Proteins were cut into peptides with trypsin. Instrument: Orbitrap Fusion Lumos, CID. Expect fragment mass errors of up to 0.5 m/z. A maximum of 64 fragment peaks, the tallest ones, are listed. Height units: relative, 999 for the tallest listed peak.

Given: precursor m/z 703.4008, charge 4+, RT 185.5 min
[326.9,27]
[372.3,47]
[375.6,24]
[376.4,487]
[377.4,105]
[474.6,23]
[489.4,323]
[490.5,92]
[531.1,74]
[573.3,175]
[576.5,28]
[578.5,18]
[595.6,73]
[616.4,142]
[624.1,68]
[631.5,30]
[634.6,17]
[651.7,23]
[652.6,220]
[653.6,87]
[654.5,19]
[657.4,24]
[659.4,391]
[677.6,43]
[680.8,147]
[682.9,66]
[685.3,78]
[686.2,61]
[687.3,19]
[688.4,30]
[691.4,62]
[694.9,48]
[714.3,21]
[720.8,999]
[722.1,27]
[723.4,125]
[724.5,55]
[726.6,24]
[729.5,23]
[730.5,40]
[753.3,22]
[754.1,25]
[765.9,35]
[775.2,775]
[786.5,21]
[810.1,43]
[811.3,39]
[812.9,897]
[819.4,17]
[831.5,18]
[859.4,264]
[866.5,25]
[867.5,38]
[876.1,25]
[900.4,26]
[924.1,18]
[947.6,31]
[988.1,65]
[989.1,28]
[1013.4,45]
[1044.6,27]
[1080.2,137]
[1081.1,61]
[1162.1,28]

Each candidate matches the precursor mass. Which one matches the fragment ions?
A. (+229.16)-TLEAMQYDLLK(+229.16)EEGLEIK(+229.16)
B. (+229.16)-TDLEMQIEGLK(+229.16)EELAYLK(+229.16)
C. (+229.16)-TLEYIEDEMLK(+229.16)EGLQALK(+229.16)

The answer is B. Matched b and y fragment ions: 7 for A, 16 for B and 8 for C.

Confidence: confident, 99%
Peak assignments: [(376.4, "y1"), (377.4, "y1 isotope"), (489.4, "y2"), (490.5, "y2 isotope"), (652.6, "y3"), (653.6, "y3 isotope"), (680.8, "b10^2+"), (688.4, "b4"), (723.4, "y4"), (724.5, "y4 isotope"), (819.4, "b5"), (859.4, "b11^2+"), (876.1, "y11^2+"), (1080.2, "b15^2+")]